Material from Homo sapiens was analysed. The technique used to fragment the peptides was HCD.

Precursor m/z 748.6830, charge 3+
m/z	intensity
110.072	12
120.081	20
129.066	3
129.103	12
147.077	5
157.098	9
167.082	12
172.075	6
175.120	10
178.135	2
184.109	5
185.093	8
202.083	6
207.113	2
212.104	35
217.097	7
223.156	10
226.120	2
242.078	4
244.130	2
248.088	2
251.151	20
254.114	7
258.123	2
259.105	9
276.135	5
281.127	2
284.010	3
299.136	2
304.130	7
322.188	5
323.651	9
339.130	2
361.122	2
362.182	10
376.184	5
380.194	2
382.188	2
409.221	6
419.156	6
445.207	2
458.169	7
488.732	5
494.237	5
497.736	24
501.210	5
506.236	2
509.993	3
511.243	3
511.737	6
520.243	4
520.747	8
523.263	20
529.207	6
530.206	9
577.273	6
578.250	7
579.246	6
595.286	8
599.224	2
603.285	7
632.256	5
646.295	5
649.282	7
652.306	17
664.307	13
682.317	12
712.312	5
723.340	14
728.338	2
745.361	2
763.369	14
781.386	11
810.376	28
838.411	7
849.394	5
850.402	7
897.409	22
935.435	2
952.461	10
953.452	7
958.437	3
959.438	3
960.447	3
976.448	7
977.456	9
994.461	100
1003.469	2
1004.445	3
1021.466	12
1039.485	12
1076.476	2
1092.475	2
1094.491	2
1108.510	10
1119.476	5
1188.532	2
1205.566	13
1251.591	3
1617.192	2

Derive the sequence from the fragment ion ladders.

The precursor ion at m/z 748.6830 carries charge 3+, so its neutral mass is 2243.027 Da.

From the C-terminus, the y series, with water plus one proton (19.018) as its origin:
y1 175.120: +156.102 = R
y2 322.188: +147.068 = F
y3 409.221: +87.033 = S
y4 523.263: +114.042 = N
y5 652.306: +129.043 = E
y6 723.340: +71.034 = A
y7 810.376: +87.036 = S
y8 897.409: +87.033 = S
y9 994.461: +97.052 = P
y10 1108.510: +114.049 = N
y11 1205.566: +97.056 = P
MH+ minus the last y ion: 1038.47 = unidentified residues

The b series goes from the N-terminus, and its starting value is a proton (1.007):
b2 251.151: +250.144 = maybe H + L/I; order not shown
b3 380.194: +129.043 = E
b4 494.237: +114.043 = N
b5 595.286: +101.049 = T
b6 682.317: +87.031 = S
b7 781.386: +99.069 = V
b8 838.411: +57.025 = G
b10 1039.485: +201.074 = maybe N + S; order not shown

That gives [gap 250.144]ENTSVG[gap 201.074]PNPSSAENSFR; these steps do not settle the rest.

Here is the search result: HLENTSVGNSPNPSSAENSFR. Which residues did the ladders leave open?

250.144: HL, 250.143 by calculation
201.074: NS, 201.075 by calculation
Whole peptide: calculated 2243.020 Da, measured 2243.027.

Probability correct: 99%
Annotated peaks:
110.072,H immonium
120.081,F immonium
129.103,internal-VG-CO
157.098,internal-VG
167.082,internal-SP-H2O
175.120,y1
184.109,internal-PN-CO
185.093,internal-SP
202.083,internal-NS
212.104,internal-PN
223.156,a2
226.120,internal-SVG-H2O
244.130,internal-SVG
251.151,b2
259.105,internal-GNS
281.127,internal-NSP-H2O
299.136,internal-NSP
322.188,y2
380.194,b3
382.188,b7-H2O(2+)
409.221,y3
488.732,y9-H2O(2+)
494.237,b4
497.736,y9(2+)
506.236,y4-NH3
511.243,b10-H2O(2+)
511.737,b10-NH3(2+)
520.243,b10(2+)
523.263,y4
577.273,b5-H2O
595.286,b5
603.285,y11(2+)
652.306,y5
664.307,b6-H2O
682.317,b6
723.340,y6
763.369,b7-H2O
781.386,b7
810.376,y7
838.411,b8
897.409,y8
976.448,y9-H2O
994.461,y9
1021.466,b10-H2O
1039.485,b10
1108.510,y10
1188.532,y11-NH3
1205.566,y11